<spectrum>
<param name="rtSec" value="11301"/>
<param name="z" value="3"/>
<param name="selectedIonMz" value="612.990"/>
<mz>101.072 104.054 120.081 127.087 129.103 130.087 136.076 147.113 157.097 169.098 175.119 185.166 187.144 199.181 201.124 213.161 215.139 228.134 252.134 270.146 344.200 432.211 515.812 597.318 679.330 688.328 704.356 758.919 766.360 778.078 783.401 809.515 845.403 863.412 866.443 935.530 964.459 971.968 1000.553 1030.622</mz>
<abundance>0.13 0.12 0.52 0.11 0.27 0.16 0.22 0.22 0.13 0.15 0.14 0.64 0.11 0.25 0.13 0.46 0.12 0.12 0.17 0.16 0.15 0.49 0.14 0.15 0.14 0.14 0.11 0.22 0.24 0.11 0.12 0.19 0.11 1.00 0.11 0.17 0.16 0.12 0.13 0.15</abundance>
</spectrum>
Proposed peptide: VLMFPATLTPSTSSQEK, 0.90
Modifications: none
Elemental formula: C81H133N19O27S
Monoisotopic mass: 1835.9339 Da
Intensity explained: 65%
Protein match: Aftiphilin (AFTPH, Q6ULP2)
Position in protein: 917-933
Taxon: Homo sapiens
Observed mass: 1835.948 Da
Peaks accounted for: 147.113 (y1); 679.330 (y6); 766.360 (y7); 863.412 (y8); 432.211 (y8++); 964.459 (y9); 213.161 (b2); 344.200 (b3); 129.103 (y1-H2O); 130.087 (y1-NH3); 845.403 (y8-H2O); 185.166 (a2); 169.098 (internal-PA); 187.144 (internal-TL-CO); 215.139 (internal-TL); 252.134 (internal-PAT-H2O); 270.146 (internal-PAT); 101.072 (Q immonium); 104.054 (M immonium); 120.081 (F immonium)

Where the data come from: The sample is from Homo sapiens. Recorded for this sample: material: cell line; strain: IGROV1. The peptides result from digestion with trypsin. Fragmentation used: HCD.